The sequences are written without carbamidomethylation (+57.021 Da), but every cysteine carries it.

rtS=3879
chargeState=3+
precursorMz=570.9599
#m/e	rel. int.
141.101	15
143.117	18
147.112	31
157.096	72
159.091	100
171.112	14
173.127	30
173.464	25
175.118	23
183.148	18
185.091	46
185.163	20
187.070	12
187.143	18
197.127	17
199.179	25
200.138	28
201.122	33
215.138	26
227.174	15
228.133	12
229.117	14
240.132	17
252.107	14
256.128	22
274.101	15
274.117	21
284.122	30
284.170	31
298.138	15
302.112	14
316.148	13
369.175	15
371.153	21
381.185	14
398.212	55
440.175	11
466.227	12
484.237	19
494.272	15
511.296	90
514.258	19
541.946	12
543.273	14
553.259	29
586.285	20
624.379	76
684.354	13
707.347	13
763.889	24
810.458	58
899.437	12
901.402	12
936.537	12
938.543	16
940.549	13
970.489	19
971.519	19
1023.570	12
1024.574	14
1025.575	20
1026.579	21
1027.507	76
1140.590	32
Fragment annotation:
147.112 y1
284.170 y2
398.212 y3
511.296 y4
624.379 y5
810.458 y6
970.489 y7
1027.507 y8
514.258 y8 2+
1140.590 y9
763.889 y13 2+
541.946 y14 3+
185.091 b2
256.128 b3
371.153 b4
684.354 b7
901.402 b9
381.185 y3-NH3
494.272 y4-NH3
440.175 b5-H2O
553.259 b6-H2O
157.096 a2
228.133 a3
143.117 internal-LG-CO
171.112 internal-LG
173.127 internal-SI-CO
187.070 internal-AD
199.179 internal-IL-CO
201.122 internal-SI
227.174 internal-IL
252.107 internal-NH
274.101 internal-ADS
284.122 internal-PAD
298.138 internal-DSI-H2O
316.148 internal-DSI
484.237 internal-PADSI
159.091 W immonium
Leading candidate: SPADSILGCWIINHK (confident, 99%)
Mods: only the fixed ones; Molecular formula: C76H119N21O22S; Monoisotopic mass: 1709.8559 Da; Mass error: +1.1 ppm; Explained intensity: 71%; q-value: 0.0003; Neutral mass: 1709.858 Da; Order taken from the database: S5-I6

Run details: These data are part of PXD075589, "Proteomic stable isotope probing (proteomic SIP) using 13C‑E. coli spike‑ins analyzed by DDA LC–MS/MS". The sample: organism: mouse gut microbiome with Escherichia coli spike-in; material: feces peptides spiked with E. coli peptides; treatment: 13C-labeled E. coli peptide spike-in; dose: 50 atom% 13C. Proteins were proteolysed with trypsin. Instrument and fragmentation method: Orbitrap Fusion, HCD.